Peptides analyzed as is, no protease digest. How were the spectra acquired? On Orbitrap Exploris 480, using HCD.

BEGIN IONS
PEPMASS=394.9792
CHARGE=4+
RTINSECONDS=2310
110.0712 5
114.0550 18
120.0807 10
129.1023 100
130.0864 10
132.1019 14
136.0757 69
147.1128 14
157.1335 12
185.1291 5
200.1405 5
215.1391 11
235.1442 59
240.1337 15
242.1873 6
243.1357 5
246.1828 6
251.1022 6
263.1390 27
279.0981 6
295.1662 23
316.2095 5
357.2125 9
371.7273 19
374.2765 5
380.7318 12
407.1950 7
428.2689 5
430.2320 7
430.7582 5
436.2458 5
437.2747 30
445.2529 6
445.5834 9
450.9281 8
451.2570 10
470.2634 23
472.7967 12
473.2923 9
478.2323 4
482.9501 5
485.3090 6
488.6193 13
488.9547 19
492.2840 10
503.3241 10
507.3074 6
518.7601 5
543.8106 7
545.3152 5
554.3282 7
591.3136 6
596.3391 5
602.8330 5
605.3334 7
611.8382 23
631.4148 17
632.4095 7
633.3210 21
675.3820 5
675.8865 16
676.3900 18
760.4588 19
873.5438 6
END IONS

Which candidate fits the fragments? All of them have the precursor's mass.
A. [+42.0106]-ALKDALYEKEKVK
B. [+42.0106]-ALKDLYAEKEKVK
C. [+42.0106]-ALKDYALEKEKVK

Candidate C. The matched b and y ions number 15 for A, 15 for B and 19 for C.

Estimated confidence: 99%
Identified fragments:
ion	m/z
y1	147.11
y2	246.18
y3	374.28
y4	503.32
y5	631.41
y5++	316.21
y6	760.46
y6++	380.73
y7	873.54
y7++	437.27
y8++	472.80
y9++	554.33
y10++	611.84
y11++	675.89
y11+++	450.93
y12+++	488.62
b1	114.06
b4	470.26
b5	633.32
y1-H2O	129.10
y1-NH3	130.09
y4-H2O	485.31
y6-H2O++	371.73
y7-H2O++	428.27
y9-H2O++	545.32
y10-H2O++	602.83
a5	605.33
internal AL-CO	157.13
internal AL	185.13
internal LE-CO	215.14
internal LK	242.19
internal LE	243.14
internal DY-CO	251.10
internal DY	279.10
internal LKD	357.21
internal KDY	407.20
internal KDYA	478.23
immonium Y	136.08
y12+++ iso1	488.95
y11++ iso1	676.39